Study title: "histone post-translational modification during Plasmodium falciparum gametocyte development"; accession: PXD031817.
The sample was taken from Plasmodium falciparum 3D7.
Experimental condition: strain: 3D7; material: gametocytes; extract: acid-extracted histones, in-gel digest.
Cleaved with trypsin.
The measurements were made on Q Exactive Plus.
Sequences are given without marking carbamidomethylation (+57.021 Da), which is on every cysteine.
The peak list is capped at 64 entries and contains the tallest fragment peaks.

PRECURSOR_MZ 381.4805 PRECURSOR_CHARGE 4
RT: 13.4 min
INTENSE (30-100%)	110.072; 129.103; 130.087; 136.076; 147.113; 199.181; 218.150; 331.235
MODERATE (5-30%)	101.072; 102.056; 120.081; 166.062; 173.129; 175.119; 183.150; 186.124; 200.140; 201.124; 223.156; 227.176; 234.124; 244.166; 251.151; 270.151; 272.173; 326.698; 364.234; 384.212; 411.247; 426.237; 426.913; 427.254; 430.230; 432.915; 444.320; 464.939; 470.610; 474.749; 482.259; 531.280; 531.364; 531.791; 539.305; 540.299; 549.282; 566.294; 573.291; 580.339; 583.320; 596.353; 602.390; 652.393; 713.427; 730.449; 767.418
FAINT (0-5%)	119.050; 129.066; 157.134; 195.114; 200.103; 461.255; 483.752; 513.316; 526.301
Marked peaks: [(147.113, "y1 +K"), (218.150, "y2 +A"), (331.235, "y3 +L"), (444.320, "y4 +L"), (602.390, "y6 +AS"), (730.449, "y7 +Q"), (580.339, "y11 2+"), (432.915, "y12 3+ +H"), (470.610, "y13 3+ +I"), (227.176, "b2 +II"), (364.234, "b3 +H"), (566.294, "b5 +SD"), (540.299, "b10 2+"), (129.103, "y1-H2O"), (130.087, "y1-NH3"), (200.140, "y2-H2O"), (201.124, "y2-NH3"), (713.427, "y7-NH3"), (199.181, "a2"), (200.103, "internal-QA"), (223.156, "internal-IH-CO"), (251.151, "internal-IH"), (430.230, "internal-SDKV"), (101.072, "imm. Q"), (110.072, "imm. H")]
Candidate: IIHSDKVQASLLAK [0.99]
Modified residues: none
Formula: C68H119N19O20
Theoretical neutral mass: 1521.8879 Da
Share of listed intensity explained: 64%
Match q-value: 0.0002
Protein: Large ribosomal subunit protein uL4 (PF3D7_0507100, Q8I431)
Organism: Plasmodium falciparum